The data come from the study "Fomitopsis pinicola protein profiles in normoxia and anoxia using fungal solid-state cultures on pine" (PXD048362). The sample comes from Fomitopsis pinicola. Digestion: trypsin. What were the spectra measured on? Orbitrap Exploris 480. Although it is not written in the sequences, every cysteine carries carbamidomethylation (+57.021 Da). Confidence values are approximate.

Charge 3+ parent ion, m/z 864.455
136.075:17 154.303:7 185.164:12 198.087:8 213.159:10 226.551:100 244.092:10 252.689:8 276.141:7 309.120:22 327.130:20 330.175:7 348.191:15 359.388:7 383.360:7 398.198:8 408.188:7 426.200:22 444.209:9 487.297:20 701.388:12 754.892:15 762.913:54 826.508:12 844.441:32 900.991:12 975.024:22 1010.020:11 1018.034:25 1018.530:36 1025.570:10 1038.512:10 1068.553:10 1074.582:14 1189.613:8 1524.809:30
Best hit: EGGTVISFLYPNQNKEIVDGLAAR - 90%
Formula: C115H183N31O37; Matched intensity: 55%; Bond coverage: 8 of 23; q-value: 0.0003; Protein match: NAD(P) transhydrogenase, mitochondrial (FOMPIDRAFT_125008, S8ELV9); Precursor neutral mass: 2590.343 Da
Fragment matches:
762.91,y14++
1018.53,y18++ iso1
844.44,y15++
1524.81,y14+
1018.03,y18++
426.20,b5-H2O+
487.30,y5+
327.13,b4-H2O+
136.08,Y immonium
348.19,ISF internal
1074.58,y19++
185.16,VI-CO internal
701.39,y7+
900.99,y16++
244.09,b3+
213.16,VI internal
444.21,b5+